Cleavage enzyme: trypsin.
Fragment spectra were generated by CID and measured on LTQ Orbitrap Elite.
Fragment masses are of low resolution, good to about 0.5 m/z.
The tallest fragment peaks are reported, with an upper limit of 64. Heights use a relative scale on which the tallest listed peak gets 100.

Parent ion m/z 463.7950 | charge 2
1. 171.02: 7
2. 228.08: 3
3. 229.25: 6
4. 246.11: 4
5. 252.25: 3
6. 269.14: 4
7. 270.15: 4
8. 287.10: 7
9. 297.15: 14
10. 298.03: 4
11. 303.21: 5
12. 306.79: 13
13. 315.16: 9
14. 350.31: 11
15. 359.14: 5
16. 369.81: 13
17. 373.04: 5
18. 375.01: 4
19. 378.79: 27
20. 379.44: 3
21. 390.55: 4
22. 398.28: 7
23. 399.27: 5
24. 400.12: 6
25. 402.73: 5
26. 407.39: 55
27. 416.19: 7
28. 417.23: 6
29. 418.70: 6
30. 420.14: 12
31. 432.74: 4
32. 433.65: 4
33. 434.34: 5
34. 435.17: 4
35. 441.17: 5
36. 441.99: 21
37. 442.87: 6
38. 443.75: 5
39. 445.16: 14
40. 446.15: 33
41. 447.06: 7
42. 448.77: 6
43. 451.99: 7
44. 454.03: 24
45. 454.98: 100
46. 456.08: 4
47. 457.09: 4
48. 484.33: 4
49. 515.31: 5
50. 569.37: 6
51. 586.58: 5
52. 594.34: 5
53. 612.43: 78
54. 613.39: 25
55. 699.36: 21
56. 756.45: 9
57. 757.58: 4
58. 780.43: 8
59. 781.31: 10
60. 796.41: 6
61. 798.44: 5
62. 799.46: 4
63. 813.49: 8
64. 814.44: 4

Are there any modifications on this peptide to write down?
No, there is none to report.

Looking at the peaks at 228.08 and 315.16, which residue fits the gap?
Gap: 87.08 | Match: serine (S) | Residue mass: 87.03

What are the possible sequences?
LGGSPVLRK (confidence 99%)

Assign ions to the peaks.
y2 303.21
y3 416.19
y4 515.31
y5 612.43
y5++ 306.79
y6 699.36
y6++ 350.31
y7 756.45
y7++ 378.79
y8 813.49
y8++ 407.39
b2 171.02
b3 228.08
b4 315.16
b8 780.43
y7-H2O++ 369.81
y8-NH3 796.41
b4-H2O 297.15
precursor-H2O++ 454.98
y5 13C 613.39
y7 13C 757.58
y8 13C 814.44

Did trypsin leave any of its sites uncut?
The missed-cleavage count is 1, with no cut after R8.

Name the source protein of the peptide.
Ribose-5-phosphate isomerase A (rpiA, A0A1E7YMQ5), residues 150 to 158.

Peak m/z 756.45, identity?
The identity of the m/z 756.45 peak is y7: the last 7 residues (GSPVLRK), charge 1+.

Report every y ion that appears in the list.
y2, y3, y4, y5, y6, y7 and y8.